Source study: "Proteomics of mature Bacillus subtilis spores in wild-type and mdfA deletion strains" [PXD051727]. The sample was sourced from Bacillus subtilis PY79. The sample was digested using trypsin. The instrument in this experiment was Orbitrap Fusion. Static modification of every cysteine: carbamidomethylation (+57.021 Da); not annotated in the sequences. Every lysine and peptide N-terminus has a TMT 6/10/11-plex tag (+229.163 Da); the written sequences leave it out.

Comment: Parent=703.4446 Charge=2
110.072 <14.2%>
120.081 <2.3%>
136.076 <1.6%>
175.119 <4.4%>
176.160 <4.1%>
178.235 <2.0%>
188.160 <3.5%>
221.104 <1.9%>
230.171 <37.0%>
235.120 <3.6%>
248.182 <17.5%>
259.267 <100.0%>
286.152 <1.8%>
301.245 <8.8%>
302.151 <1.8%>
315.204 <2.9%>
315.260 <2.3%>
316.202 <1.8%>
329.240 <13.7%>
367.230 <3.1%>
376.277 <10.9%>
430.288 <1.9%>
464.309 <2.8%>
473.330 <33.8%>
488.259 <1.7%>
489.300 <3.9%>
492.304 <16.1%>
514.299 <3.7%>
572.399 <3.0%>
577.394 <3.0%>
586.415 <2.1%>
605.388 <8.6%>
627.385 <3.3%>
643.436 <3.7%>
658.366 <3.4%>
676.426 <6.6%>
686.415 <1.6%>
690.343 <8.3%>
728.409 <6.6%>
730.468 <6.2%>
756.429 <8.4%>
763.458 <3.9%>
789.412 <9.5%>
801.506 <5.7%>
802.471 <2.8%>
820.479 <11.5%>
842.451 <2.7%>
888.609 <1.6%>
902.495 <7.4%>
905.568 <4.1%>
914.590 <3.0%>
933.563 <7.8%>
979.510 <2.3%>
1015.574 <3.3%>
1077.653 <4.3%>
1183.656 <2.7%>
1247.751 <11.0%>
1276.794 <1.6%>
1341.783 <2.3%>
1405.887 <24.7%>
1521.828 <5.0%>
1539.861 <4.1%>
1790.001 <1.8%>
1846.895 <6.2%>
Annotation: 376.277: y1 +K; 473.330: y2 +P; 586.415: y3 +L; 643.436: y4 +G; 730.468: y5 +S; 801.506: y6 +A; 914.590: y7 +I; 1077.653: y8 +Y; 329.240: b1 +V; 492.304: b2 +Y; 605.388: b3 +I; 676.426: b4 +A; 763.458: b5 +S; 820.479: b6 +G; 933.563: b7 +L; 802.471: b6-H2O; 301.245: a1; 464.309: a2; 577.394: a3; 905.568: a7; 1405.887: prec; 136.076: imm. Y; 230.171: whole tag
Rank 1: VYIASGLPK [99%]
PTMs: only the fixed ones
Elemental formula: C61[13C]8H114N12[15N]2O16
Calculated mass: 1404.8746 Da
Error: +0.0 ppm
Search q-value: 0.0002
Neutral mass: 1404.875 Da
Stretches of unproven order: none